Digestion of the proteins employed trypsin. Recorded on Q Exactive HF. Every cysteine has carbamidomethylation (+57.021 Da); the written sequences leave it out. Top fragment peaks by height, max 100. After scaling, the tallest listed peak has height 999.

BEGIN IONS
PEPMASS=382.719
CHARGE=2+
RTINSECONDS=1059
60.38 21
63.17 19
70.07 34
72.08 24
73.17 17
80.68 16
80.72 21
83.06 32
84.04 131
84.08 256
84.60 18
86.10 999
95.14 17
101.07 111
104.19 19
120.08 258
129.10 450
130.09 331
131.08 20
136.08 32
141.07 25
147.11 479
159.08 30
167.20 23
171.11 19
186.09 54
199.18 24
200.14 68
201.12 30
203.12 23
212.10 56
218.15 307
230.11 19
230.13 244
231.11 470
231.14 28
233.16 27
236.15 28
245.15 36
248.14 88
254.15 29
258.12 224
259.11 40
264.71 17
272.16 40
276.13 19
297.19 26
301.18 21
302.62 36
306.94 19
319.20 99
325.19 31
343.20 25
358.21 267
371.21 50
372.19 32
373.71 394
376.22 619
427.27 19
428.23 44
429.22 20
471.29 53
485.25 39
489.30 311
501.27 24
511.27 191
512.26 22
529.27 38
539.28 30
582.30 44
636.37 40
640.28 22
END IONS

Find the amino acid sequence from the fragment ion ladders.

Precursor (2+) at m/z 382.719: neutral mass 763.423 Da.

y ions, from the C-terminus, starting at water plus a proton (19.018):
y1 147.11: +128.09 = K
y2 218.15: +71.04 = A
y3 319.20: +101.05 = T
y4 376.22: +57.02 = G
y5 489.30: +113.08 = L/I
y6 636.37: +147.07 = F
What remains between the final y ion and the whole peptide (MH+)? 128.06 = Q

QFLGTAK matches; calculated mass 763.423 Da. Note that the steps do not separate L from I.

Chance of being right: 0.99
Matched peaks: imm. Q-NH3 at 84.04 | imm. K-NH3 at 84.08 | imm. L/I at 86.10 | a1 at 101.07 | imm. F at 120.08 | y1-H2O at 129.10 | y1-NH3 at 130.09 | internal GT-CO at 131.08 | internal GT-H2O at 141.07 | y1 at 147.11 | internal GT at 159.08 | internal LG at 171.11 | y2-H2O at 200.14 | y2-NH3 at 201.12 | y2 at 218.15 | y5-H2O^2 at 236.15 | y5^2 at 245.15 | a2 at 248.14 | internal LGT-H2O at 254.15 | b2-H2O at 258.12 | b2-NH3 at 259.11 | internal LGT at 272.16 | b2 at 276.13 | y3-H2O at 301.18 | y3 at 319.20 | internal LGTA at 343.20 | y4-H2O at 358.21 | b3-H2O at 371.21 | b3-NH3 at 372.19 | precursor-H2O^2 at 373.71 | y4 at 376.22 | b4-H2O at 428.23 | b4-NH3 at 429.22 | y5-H2O at 471.29 | y5 at 489.30 | b5-H2O at 529.27 | y6 at 636.37